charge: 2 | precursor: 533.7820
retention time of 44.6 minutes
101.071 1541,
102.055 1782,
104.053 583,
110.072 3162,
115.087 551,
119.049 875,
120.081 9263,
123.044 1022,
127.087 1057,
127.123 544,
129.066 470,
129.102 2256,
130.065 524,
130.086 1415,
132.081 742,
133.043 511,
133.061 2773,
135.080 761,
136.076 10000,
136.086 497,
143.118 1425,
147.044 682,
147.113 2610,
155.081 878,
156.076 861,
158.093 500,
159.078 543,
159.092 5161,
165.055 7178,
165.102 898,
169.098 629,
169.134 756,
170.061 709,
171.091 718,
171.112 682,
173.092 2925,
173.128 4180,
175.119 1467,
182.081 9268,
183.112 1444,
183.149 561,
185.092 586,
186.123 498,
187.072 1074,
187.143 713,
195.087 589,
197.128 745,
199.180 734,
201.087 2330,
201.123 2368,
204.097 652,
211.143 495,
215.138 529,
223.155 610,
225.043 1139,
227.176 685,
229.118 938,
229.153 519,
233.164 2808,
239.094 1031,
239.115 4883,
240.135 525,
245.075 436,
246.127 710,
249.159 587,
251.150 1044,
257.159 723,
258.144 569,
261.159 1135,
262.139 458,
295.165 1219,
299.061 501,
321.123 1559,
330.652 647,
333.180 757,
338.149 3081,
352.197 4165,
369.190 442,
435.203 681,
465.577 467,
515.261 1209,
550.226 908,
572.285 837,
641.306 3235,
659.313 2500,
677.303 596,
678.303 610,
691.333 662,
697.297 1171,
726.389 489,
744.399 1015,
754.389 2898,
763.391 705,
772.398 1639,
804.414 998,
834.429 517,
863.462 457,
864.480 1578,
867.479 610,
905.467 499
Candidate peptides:
  THLYGSLLY | high, 99%
Intensity explained: 32% | Backbone bonds with an ion: 7 of 8 | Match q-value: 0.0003 | Protein match: Nuclear pore complex protein Nup205 (NUP205, Q92621) | Position in protein: 1419-1427 | Measured neutral mass: 1065.549 Da | Cleavage: one end was not made by the enzyme
Labelled peaks: 182.081: y1+; 295.165: y2+; 239.115: b2+; 352.197: b3+; 515.261: b4+; 572.285: b5+; 659.313: b6+; 772.398: b7+; 641.306: b6-H2O+; 754.389: b7-H2O+; 867.479: b8-H2O+; 744.399: a7+; 240.135: internal GSL-H2O; 258.144: internal GSL; 110.072: imm. H; 136.076: imm. Y

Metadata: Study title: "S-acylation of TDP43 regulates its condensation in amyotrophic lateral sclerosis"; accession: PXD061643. Species sampled: Homo sapiens. Experimental condition: strain: SH-SY5Y; material: cells; genotype: TurboID-TDP43 wild type; extract: streptavidin pull-down. For digestion, trypsin was used. How were the spectra acquired? On Q Exactive, using HCD.